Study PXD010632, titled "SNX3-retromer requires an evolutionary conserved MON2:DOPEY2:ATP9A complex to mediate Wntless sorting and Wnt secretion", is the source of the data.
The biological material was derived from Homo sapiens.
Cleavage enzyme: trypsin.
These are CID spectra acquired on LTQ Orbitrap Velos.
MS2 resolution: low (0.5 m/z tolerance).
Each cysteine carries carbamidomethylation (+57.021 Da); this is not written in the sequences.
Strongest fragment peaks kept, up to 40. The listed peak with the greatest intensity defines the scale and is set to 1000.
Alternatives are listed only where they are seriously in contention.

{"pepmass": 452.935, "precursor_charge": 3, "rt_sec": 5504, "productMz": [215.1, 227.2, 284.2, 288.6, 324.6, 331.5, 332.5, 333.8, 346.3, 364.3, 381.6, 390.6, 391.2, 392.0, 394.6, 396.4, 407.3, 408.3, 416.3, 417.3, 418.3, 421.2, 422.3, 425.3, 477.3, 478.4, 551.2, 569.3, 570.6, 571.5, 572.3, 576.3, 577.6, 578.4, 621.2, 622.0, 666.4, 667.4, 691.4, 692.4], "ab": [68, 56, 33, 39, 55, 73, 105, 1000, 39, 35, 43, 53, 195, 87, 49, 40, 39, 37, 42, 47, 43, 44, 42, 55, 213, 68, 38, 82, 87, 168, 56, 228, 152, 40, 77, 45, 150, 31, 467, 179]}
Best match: HLLLVDPEGVVR[+10.0083] (high)
Modified residues: a heavy SILAC label on R12
Formula: C55[13C]6H103N13[15N]4O17
Cleavages seen: 6 of 11
Residues whose order the peaks leave open: H1-L3, E8-V10, V11-R12
Peaks accounted for: y2 284.2, y5 569.3, y6 666.4, y6++ 333.8, y7++ 391.2, b3 364.3, b4 477.3, b5 576.3, b6 691.4, b4 iso1 478.4, y6 iso1 667.4, b6 iso1 692.4